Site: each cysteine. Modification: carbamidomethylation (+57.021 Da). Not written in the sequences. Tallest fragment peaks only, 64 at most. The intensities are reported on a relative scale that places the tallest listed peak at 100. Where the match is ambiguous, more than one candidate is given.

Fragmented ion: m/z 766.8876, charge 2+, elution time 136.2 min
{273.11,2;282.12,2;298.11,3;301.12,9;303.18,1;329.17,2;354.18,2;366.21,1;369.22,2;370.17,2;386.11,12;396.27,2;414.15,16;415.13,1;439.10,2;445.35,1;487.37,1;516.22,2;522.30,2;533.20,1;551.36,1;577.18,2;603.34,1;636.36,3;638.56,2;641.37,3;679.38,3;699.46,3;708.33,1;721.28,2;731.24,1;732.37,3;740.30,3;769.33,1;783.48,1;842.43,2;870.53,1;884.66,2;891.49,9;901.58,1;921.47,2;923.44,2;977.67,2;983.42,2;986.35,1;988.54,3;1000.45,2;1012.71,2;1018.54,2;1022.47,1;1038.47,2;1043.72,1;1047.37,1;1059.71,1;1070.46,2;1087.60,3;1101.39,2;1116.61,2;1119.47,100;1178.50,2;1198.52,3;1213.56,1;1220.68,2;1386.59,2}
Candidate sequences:
#1 DANIPEDVYAAAGVK | 0.99
Modified residues: none; Calculated mass: 1531.7518 Da; Matched intensity: 58%; Bond coverage: 5 of 14; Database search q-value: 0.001; Species: Leishmania donovani; Neutral mass: 1531.761 Da
Fragment ions: 273.11 [a3+], 301.12 [b3+], 386.11 [a4+], 414.15 [b4+], 415.13 [b4+ iso1], 516.22 [y6+], 679.38 [y7+], 1000.45 [b9-NH3+], 1119.47 [y11+], 1386.59 [b14+]

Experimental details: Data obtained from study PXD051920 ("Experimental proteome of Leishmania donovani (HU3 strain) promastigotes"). Sample source (organism): Leishmania donovani. Protease used: trypsin. The instrument was LTQ Orbitrap Velos. The fragment scans are low resolution (about ±0.5 m/z).